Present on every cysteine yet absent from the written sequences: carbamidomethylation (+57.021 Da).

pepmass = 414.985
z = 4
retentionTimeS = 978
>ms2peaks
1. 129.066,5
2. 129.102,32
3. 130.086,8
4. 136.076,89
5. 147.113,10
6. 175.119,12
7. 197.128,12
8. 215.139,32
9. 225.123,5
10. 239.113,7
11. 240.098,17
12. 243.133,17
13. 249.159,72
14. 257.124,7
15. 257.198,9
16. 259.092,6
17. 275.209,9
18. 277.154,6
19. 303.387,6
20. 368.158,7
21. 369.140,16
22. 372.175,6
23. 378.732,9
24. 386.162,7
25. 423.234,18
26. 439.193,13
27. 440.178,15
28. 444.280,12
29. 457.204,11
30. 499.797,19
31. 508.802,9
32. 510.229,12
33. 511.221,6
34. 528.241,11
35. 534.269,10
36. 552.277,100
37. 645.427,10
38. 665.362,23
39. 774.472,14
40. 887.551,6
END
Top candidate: QQEAALELEELKKK, 99%
Modifications: none | Formula: C72H125N19O25 | Calculated monoisotopic mass: 1655.9094 Da | Intensity explained: 40% | Protein's organism: Homo sapiens | Stretches of unproven order: E10-K12
Fragment matches: 129.102 y1-18 | 130.086 y1-17 | 147.113 y1 | 239.113 b2-18 | 240.098 b2-17 | 257.124 b2 | 257.198 y2-18 | 275.209 y2 | 368.158 b3-18 | 369.140 b3-17 | 372.175 int ELE | 378.732 y6-18^2 | 386.162 b3 | 439.193 b4-18 | 440.178 b4-17 | 444.280 y7^2 | 457.204 b4 | 499.797 y8-18^2 | 508.802 y8^2 | 510.229 b5-18 | 528.241 b5 | 645.427 y5 | 774.472 y6 | 887.551 y7

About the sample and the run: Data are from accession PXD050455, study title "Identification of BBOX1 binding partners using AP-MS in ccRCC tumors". The sample was prepared from Homo sapiens. Conditions of this sample: material: cell-derived xenograft tumor; extract: HA-agarose immunoprecipitate, tryptic digest. The protease here was trypsin. For these measurements the instrument was Q Exactive HF and fragmentation was done by HCD.